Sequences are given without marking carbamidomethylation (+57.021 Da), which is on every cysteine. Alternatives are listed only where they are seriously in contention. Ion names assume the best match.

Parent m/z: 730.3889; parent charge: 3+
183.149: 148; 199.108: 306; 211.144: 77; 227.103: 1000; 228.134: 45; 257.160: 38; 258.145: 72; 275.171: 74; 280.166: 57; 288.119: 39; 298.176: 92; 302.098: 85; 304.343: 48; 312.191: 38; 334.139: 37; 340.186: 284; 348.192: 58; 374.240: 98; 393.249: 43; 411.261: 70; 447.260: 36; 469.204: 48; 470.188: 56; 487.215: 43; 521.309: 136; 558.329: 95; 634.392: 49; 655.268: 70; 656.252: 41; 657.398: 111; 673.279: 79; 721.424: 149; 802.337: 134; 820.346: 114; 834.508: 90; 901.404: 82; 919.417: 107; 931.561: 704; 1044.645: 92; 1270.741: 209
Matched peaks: internal LP-CO 183.149, internal PE-CO 199.108, internal LP 211.144, internal PE 227.103, internal VQ 228.134, y2-H2O 257.160, y2-NH3 258.145, y2 275.171, internal PLS-H2O 280.166, internal TAD 288.119, internal PLS 298.176, internal DEG 302.098, internal EGF 334.139, internal PEL 340.186, internal SLF 348.192, y3 374.240, internal LPLS 411.261, internal SLFV 447.260, b5-H2O 469.204, b5-NH3 470.188, b5 487.215, y4 521.309, internal PLSLF 558.329, y5 634.392, b7-H2O 655.268, b7-NH3 656.252, internal PLSLFV 657.398, b7 673.279, y6 721.424, b8-H2O 802.337, b8 820.346, y7 834.508, b9-H2O 901.404, b9 919.417, y8 931.561, y9 1044.645, y11 1270.741
Candidate sequences:
  QATADEGFVPELPLSLFVQK | almost certain, 99%
Modified residues: none | Calculated monoisotopic mass: 2188.1416 Da | Explained intensity: 98% | Cleavages seen: 12 of 19 | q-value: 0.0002

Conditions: Digestion protease: trypsin. The experiment used Q Exactive as its mass spectrometer.